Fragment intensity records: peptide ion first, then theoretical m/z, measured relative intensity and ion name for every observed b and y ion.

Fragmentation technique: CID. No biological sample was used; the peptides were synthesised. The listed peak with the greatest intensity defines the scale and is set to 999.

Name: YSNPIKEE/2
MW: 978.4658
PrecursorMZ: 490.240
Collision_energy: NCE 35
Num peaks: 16
148.06 30 y1
251.10 210 b2
277.10 50 y2
308.17 70 y5^2
365.15 420 b3
405.20 290 y3
408.71 40 y7^2
416.71 40 b7^2
462.20 150 b4
518.28 50 y4
575.28 90 b5
615.33 999 y5
703.38 70 b6
729.38 480 y6
816.41 80 y7
832.42 110 b7

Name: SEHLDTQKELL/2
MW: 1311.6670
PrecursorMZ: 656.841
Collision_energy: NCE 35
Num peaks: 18
245.19 30 y2
354.14 40 b3
467.22 50 b4
470.23 40 b8^2
502.32 30 y4
534.75 250 b9^2
548.80 240 y9^2
582.25 260 b5
591.29 999 b10^2
613.32 20 y10^2
630.38 60 y5
683.30 20 b6
731.43 50 y6
811.36 80 b7
846.46 70 y7
939.45 50 b8
959.54 50 y8
1068.50 40 b9

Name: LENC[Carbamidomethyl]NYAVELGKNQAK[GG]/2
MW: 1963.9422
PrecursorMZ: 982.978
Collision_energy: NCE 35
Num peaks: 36
332.19 110 y2
357.18 20 b3
460.25 50 y3
501.27 20 y8^2
517.21 50 b4
574.29 160 y4
586.33 20 y10^2
631.25 40 b5
667.86 20 y11^2
702.39 200 y5
724.88 30 y12^2
753.36 10 b13^2
759.41 999 y6
794.31 130 b6
804.89 90 y13^2
817.39 60 b14^2
852.90 60 b15^2
861.92 380 y14^2
865.35 100 b7
872.49 629 y7
926.44 509 y15^2
964.42 190 b8
1001.54 739 y8
1093.46 160 b9
1100.61 400 y9
1171.64 500 y10
1206.55 190 b10
1263.57 50 b11
1334.71 110 y11
1391.66 50 b12
1448.75 60 y12
1505.71 70 b13
1608.78 20 y13
1633.76 120 b14
1704.80 230 b15
1722.82 20 y14

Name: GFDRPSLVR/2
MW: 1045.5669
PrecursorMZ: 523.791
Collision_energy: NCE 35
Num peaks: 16
175.12 150 y1
205.10 30 b2
237.66 10 y4^2
274.19 10 y2
320.12 20 b3
364.23 999 y6^2
387.27 40 y3
421.75 30 y7^2
436.73 30 b8^2
474.30 30 y4
476.23 160 b4
495.28 10 y8^2
571.36 549 y5
660.31 10 b6
773.39 170 b7
872.46 370 b8